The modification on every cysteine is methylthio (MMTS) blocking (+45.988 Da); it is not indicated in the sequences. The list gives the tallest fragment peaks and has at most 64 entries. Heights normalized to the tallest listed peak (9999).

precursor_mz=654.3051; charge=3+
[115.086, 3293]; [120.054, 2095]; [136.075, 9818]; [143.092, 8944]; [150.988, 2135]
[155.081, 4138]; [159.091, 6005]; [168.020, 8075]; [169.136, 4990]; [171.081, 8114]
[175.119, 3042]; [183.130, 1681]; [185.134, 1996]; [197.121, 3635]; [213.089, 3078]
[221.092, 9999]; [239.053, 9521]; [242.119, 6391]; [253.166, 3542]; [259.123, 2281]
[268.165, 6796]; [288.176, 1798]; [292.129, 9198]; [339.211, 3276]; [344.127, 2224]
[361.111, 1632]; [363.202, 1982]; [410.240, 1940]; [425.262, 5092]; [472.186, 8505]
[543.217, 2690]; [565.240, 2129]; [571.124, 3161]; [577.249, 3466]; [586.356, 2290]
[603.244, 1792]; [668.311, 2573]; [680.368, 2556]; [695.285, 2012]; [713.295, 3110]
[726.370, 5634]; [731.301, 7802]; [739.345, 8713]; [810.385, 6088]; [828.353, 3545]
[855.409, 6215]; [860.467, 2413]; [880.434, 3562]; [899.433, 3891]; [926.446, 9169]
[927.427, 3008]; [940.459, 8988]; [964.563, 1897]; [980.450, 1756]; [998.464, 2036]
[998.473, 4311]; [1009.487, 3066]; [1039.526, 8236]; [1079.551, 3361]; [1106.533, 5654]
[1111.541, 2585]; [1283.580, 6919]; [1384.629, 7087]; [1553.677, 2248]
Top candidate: YGAVWTGDNAAEWDHLR
Reliability: 0.99
Modified residues: none
Chemical formula: C88H121N25O27
Calculated monoisotopic mass: 1959.8864 Da
Cleavages seen: 11 of 16
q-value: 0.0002
From protein: Neutral alpha-glucosidase AB (GANAB, A0AAD8CQL2)
Neutral mass: 1959.893 Da
Order not shown by the fragments: V4-W5, G7-D8, N9-A10, W13-D14, H15-L16
Peak identities: 136.08 Imm-Y, 159.09 Imm-W, 175.12 y1, 221.09 b2, 292.13 b3, 425.26 y3, 726.37 y5, 828.35 b15-H2O^2, 855.41 y6, 899.43 y16^2, 926.45 y7, 980.45 y8-NH3, 1111.54 y9, 1283.58 y11, 1384.63 y12, 1553.68 y13-NH3
Probably co-isolated: GPIVMELQTYR/2 at m/z 653.84, with 155.08 b2, 268.17 b3, 680.37 y5, 940.46 y7, 1039.53 y8

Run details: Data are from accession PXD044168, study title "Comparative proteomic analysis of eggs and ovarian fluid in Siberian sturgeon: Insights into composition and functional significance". The sample was taken from Acipenser baerii. The digestion used trypsin. Instrument of acquisition: Orbitrap Exploris 480.